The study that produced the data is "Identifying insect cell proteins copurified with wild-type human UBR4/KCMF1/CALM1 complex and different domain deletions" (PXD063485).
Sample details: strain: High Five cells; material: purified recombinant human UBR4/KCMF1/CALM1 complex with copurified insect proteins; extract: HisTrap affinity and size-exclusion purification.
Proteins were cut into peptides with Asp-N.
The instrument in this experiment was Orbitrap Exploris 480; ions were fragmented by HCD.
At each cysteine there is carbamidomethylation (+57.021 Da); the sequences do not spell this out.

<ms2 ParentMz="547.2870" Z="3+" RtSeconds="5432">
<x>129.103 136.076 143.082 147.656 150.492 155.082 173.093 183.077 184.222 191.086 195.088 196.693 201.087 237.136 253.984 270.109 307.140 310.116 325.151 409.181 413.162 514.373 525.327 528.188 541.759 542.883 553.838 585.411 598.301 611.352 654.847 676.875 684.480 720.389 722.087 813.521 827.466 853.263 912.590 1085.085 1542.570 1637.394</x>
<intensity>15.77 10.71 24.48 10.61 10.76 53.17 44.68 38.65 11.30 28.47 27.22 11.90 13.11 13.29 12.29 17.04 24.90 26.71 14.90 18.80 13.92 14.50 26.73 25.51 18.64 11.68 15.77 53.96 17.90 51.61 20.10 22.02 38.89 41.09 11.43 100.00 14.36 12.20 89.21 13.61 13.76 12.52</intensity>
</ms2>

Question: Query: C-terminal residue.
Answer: L/I (leucine or isoleucine).

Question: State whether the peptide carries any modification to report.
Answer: Nope.

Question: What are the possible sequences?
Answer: EASMDGHVEVARLLL 0.99

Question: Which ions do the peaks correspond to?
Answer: y7 (813.521) | y8 (912.590) | y5 (585.411) | y11(2+) (611.352) | a2 (173.093) | y13(2+) (720.389) | y6 (684.480) | b2-H2O (183.077) | internal-GH (195.088) | y9(2+) (525.327) | internal-DGH (310.116) | y12(2+) (676.875) | internal-DGHV (409.181) | b3-H2O (270.109) | y10(2+) (553.838) | y4 (514.373) | internal-HV (237.136) | b2 (201.087)